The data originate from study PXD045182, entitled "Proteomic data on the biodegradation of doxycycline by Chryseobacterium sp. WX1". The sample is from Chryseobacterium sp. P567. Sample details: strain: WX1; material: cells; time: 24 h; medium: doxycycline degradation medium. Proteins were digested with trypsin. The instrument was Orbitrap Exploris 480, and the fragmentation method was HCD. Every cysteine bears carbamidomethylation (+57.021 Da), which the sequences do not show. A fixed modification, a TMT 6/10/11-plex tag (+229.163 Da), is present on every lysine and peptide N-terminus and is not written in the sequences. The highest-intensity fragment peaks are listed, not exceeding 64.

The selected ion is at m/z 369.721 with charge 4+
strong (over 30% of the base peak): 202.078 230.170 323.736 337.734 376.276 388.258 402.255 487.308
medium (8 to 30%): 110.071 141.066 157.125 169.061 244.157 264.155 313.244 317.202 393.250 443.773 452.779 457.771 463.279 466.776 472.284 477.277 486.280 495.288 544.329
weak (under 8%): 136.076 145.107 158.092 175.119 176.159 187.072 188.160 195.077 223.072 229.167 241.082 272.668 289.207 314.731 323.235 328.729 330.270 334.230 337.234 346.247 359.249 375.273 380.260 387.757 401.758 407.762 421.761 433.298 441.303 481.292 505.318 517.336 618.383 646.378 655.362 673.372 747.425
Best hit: SKEEGE[-18.0106]K
Match confidence: 80%
Close rivals: something unlisted (20%)
Observed mass: 1474.855 Da
Explained peaks: 141.066 [GE[-18.0106]-CO internal] | 169.061 [GE[-18.0106] internal] | 187.072 [EG internal] | 230.170 [whole tag] | 244.157 [y2++] | 264.155 [y3-NH3++] | 272.668 [y3++] | 289.207 [a1] | 317.202 [b1] | 328.729 [b2-H2O++] | 337.734 [b2++] | 359.249 [y1-NH3] | 376.276 [y1] | 393.250 [b3-H2O++] | 402.255 [b3++] | 457.771 [b4-H2O++] | 466.776 [b4++] | 486.280 [b5-H2O++] | 487.308 [y2] | 495.288 [b5++] | 544.329 [y3] | 655.362 [y4-H2O] | 673.372 [y4]